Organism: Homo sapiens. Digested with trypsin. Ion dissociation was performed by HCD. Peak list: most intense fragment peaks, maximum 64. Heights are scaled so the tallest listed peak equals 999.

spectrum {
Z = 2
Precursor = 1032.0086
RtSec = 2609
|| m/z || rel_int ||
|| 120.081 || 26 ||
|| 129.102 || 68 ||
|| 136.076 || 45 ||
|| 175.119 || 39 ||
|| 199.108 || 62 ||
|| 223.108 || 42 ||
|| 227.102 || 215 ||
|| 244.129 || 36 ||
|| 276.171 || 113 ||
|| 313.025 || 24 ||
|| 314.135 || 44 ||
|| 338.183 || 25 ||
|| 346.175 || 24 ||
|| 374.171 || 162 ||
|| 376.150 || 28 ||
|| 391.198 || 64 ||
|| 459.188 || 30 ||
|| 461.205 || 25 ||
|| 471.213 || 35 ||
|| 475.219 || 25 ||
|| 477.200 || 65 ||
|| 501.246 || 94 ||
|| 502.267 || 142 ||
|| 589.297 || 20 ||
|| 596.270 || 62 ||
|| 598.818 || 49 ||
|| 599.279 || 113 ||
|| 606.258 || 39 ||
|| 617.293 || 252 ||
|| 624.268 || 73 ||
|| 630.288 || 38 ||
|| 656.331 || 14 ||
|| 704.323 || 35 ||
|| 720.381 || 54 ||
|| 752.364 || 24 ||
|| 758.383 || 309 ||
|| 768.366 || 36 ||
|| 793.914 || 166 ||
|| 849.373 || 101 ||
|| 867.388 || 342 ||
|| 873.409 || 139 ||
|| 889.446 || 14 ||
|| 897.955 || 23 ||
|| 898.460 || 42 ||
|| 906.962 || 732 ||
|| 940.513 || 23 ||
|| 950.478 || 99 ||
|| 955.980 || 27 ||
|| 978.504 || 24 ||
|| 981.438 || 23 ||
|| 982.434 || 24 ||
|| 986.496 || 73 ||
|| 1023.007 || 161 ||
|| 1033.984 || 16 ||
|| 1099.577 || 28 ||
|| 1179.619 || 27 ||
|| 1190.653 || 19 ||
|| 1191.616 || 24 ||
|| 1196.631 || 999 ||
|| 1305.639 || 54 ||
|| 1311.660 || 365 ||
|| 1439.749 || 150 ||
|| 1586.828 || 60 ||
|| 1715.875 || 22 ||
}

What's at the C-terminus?
The residue is arginine (R).

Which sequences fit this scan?
YSPEFKDPLIDKEYYR
ID confidence: 0.99

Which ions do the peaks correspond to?
imm. F at 120.081, imm. Y at 136.076, y1 at 175.119, internal-PE-CO at 199.108, a2 at 223.108, internal-PE at 227.102, internal-KD at 244.129, internal-FK at 276.171, internal-SPE at 314.135, y2 at 338.183, internal-PEF at 374.171, internal-FKD at 391.198, b4-H2O at 459.188, internal-SPEF at 461.205, b4 at 477.200, y3 at 501.246, internal-PEFK at 502.267, a5 at 596.270, y9++ at 598.818, b5-H2O at 606.258, internal-PEFKD at 617.293, b5 at 624.268, y4 at 630.288, y10++ at 656.331, y11++ at 720.381, b6 at 752.364, y5 at 758.383, y12++ at 793.914, b7-H2O at 849.373, b7 at 867.388, y6 at 873.409, y14-H2O++ at 897.955, y14-H2O++ M+1 at 898.460, y14++ at 906.962, y15++ at 950.478, y7 at 986.496, parent-H2O++ at 1023.007, y8 at 1099.577, y9 at 1196.631, b11 at 1305.639, y10 at 1311.660, y11 at 1439.749, y12 at 1586.828, y13 at 1715.875